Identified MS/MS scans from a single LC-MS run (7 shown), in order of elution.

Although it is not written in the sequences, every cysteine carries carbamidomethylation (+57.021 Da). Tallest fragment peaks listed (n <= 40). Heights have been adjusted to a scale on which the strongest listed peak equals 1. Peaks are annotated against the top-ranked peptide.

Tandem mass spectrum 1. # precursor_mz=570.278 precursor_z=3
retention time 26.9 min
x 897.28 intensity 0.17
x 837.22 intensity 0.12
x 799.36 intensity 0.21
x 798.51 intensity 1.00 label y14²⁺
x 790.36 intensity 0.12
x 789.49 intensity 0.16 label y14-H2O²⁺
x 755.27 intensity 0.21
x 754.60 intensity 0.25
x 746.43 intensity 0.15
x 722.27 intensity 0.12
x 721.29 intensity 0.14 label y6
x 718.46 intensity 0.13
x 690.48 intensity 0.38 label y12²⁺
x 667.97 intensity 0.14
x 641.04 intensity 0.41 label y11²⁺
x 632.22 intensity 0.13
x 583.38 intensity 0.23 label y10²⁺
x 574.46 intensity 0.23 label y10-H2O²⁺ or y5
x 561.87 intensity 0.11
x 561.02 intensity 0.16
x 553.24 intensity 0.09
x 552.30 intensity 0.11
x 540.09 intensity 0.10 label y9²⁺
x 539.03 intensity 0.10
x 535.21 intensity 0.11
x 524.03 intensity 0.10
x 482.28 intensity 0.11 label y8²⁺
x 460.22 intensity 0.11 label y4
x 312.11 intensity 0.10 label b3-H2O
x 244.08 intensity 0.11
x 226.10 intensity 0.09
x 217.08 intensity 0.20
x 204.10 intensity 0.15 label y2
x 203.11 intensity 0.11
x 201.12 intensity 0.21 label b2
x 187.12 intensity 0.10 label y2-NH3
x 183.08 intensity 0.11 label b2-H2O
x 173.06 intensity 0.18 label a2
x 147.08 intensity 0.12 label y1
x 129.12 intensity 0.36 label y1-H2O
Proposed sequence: ISEVDSDNKFNQQGK
ID confidence: confident, 99%
Mods: none; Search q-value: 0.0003; Taxon: Exaiptasia diaphana; Order taken from the database: N8-K9, F10-N11

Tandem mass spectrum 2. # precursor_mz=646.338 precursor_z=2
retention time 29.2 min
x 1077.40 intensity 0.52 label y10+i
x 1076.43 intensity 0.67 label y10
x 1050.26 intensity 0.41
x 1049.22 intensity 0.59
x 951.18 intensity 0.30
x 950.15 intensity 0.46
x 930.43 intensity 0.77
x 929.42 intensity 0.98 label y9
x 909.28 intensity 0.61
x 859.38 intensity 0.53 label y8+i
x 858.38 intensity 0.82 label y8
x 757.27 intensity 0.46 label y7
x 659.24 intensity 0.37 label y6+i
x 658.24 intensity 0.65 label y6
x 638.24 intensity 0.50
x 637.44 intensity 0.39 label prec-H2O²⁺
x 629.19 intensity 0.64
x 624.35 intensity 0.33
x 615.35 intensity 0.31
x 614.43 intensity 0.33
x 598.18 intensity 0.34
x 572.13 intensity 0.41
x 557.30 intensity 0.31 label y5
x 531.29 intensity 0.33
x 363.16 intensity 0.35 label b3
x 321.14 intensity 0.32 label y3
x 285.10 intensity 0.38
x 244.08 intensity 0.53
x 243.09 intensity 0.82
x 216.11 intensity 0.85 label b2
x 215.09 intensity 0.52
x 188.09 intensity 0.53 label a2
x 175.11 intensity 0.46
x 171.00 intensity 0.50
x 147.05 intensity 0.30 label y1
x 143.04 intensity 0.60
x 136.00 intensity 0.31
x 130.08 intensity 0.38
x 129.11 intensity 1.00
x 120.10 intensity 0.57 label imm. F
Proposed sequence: NTFATVTHVSSK
ID confidence: confident, 99%
Mods: none; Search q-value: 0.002; Taxon: Exaiptasia diaphana; Order taken from the database: N1-T2, H8-V9

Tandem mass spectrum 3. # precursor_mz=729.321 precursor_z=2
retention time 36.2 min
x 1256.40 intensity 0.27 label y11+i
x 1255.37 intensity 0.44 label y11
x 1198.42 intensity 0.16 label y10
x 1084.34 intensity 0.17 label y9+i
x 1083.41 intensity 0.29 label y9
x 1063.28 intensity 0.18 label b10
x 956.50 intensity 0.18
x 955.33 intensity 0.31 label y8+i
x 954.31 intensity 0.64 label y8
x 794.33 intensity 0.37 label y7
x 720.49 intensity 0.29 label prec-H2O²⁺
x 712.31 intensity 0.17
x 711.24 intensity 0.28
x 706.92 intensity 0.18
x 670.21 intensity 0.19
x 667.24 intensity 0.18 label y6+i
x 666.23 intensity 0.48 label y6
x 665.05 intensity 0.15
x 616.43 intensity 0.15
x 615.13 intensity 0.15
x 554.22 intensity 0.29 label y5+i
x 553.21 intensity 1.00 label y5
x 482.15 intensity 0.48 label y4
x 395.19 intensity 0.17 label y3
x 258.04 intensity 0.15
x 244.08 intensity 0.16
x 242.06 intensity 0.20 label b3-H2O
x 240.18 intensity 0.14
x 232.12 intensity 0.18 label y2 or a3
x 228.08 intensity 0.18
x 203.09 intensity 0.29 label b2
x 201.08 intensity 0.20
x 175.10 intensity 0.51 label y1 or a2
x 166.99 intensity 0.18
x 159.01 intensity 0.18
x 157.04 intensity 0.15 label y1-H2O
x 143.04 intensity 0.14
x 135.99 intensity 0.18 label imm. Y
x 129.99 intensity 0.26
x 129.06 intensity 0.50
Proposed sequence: TTGDECQIASYGR
ID confidence: confident, 99%
Mods: only the fixed ones; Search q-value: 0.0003; Taxon: Exaiptasia diaphana; Order taken from the database: Y11-R13

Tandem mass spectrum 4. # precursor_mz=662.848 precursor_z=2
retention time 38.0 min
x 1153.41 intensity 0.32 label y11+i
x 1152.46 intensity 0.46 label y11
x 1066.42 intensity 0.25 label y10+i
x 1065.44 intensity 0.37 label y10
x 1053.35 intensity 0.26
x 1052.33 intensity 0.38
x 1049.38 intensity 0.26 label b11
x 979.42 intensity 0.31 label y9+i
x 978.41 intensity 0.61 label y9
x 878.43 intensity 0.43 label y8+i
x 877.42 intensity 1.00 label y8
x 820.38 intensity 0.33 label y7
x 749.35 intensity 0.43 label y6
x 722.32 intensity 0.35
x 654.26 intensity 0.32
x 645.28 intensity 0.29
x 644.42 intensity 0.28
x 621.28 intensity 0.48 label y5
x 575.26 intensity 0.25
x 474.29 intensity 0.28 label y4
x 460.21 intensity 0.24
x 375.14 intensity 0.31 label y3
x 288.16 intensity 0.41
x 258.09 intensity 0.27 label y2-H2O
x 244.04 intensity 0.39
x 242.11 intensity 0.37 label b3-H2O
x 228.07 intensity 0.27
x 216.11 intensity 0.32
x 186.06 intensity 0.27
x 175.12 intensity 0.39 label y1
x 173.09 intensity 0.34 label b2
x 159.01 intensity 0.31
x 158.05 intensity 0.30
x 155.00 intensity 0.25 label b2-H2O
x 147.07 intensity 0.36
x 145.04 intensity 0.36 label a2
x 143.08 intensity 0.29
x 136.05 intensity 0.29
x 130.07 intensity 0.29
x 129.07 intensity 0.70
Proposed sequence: ATSSTGAQFVVTR
ID confidence: confident, 99%
Mods: none; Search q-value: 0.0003; Taxon: Exaiptasia diaphana; Order taken from the database: A1-T2

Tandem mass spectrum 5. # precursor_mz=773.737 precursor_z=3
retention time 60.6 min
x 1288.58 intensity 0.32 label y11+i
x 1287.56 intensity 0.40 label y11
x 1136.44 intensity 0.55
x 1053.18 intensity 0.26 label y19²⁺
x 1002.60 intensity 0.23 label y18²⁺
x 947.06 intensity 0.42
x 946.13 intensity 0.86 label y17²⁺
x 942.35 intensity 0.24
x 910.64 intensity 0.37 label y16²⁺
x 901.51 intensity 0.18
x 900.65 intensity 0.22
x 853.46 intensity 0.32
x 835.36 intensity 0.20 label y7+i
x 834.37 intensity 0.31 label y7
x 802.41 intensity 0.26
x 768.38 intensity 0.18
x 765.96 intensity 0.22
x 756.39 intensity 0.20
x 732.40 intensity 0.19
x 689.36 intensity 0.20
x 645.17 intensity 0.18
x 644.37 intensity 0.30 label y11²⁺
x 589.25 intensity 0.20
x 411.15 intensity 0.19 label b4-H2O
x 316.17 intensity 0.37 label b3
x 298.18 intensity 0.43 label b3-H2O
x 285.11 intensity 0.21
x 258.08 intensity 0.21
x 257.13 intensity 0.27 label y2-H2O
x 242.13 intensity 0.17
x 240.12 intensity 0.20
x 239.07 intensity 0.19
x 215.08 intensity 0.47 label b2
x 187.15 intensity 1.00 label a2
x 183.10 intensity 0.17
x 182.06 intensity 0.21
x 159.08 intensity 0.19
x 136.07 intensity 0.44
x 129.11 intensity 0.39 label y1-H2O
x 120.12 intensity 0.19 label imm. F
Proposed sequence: DVTIADCGSLPVEKPFSVEKK
ID confidence: probable, 90%
Mods: only the fixed ones; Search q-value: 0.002; Taxon: Exaiptasia diaphana; Order taken from the database: D1-V2, D6-L10, P11-K14, P15-K21

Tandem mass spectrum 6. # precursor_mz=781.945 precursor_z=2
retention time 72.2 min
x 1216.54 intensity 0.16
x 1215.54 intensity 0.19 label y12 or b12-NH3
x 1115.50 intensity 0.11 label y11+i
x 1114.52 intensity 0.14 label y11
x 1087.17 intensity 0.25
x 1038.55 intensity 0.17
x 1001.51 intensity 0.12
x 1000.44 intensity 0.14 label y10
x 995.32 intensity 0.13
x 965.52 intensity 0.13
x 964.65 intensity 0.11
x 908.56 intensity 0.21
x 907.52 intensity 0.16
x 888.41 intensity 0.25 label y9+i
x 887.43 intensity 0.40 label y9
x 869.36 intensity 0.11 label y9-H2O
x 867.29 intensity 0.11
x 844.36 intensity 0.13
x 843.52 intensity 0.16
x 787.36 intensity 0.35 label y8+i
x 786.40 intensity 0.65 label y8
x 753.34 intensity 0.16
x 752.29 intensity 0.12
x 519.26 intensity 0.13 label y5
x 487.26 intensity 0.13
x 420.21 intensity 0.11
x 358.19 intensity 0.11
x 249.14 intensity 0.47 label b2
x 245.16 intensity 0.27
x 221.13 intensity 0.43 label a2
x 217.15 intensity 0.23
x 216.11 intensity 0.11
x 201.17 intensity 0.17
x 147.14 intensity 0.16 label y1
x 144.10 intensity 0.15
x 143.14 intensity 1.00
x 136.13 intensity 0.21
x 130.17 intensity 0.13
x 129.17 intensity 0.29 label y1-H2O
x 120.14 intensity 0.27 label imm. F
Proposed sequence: TFVTNLTPGITSLAK
ID confidence: confident, 99%
Mods: none; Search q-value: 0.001; Taxon: Exaiptasia diaphana; Order taken from the database: T1-F2, V3-T4, P8-I10, T11-A14

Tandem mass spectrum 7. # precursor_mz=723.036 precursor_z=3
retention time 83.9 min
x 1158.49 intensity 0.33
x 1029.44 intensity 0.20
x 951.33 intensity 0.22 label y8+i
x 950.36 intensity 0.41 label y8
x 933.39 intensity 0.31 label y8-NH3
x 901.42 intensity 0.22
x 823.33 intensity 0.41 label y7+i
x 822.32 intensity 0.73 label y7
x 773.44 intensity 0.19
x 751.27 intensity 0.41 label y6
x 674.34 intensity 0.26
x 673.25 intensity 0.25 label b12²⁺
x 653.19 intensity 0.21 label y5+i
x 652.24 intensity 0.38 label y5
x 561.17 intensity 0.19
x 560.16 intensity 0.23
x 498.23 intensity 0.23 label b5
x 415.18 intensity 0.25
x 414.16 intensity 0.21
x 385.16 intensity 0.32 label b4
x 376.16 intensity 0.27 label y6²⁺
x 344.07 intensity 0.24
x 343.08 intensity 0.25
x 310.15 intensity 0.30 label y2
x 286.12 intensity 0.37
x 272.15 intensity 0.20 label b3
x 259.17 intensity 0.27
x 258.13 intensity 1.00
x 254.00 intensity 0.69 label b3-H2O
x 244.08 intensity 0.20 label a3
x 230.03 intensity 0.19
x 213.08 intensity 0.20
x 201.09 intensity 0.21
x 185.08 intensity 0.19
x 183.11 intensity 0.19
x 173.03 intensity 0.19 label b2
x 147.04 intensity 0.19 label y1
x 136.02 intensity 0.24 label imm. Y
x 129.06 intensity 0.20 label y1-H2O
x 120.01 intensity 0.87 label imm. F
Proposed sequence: ATVLLDDINDFQAVNEVYK
ID confidence: confident, 99%
Mods: none; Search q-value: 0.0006; Taxon: Exaiptasia diaphana; Order taken from the database: A1-T2, D6-F11, N15-V17

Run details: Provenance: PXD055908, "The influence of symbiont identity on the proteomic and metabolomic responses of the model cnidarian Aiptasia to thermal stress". organism=Exaiptasia diaphana. Proteins were subjected to digestion with trypsin. Instrument used: Orbitrap Fusion Lumos. Fragmentation used: HCD. Expect fragment mass errors of up to 0.5 m/z.